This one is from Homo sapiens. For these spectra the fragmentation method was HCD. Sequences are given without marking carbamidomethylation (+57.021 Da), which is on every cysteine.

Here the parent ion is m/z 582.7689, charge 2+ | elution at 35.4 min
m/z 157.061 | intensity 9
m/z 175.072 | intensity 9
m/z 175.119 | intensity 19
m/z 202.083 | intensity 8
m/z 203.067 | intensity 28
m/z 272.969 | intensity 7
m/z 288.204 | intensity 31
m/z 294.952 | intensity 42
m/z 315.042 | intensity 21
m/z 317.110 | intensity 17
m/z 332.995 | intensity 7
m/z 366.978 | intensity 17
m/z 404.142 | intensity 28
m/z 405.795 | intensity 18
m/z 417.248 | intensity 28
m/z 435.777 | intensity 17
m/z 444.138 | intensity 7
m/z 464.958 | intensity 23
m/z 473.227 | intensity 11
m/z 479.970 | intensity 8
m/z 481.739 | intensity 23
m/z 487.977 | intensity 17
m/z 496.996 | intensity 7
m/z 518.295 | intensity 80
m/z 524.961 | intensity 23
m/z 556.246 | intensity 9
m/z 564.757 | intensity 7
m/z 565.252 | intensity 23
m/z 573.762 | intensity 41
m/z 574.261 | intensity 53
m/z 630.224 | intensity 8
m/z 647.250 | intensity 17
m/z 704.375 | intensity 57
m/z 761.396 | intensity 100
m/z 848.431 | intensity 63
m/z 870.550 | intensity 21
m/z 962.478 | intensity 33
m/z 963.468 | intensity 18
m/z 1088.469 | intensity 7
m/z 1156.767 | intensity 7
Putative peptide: SDNSGWTEIR
Confidence in the match: 99%
Chemical formula: C48H73N15O19 | Share of listed intensity explained: 67% | From protein: PRELI domain-containing protein 1, mitochondrial (PRELID1, Q9Y255) | Organism: Homo sapiens | Observed mass: 1163.523 Da | Residues the ladder does not order: S1-D2
Fragment ions:
m/z 761.396: y6+
m/z 518.295: y4+
m/z 848.431: y7+
m/z 704.375: y5+
m/z 574.261: precursor-NH3++
m/z 573.762: precursor-H2O++
m/z 962.478: y8+
m/z 288.204: y2+
m/z 404.142: b4+
m/z 417.248: y3+
m/z 203.067: b2+
m/z 481.739: y8++
m/z 175.119: y1+
m/z 317.110: b3+
m/z 647.250: b6+
m/z 473.227: y8-NH3++
m/z 175.072: a2+
m/z 202.083: internal NS
m/z 444.138: b5-NH3+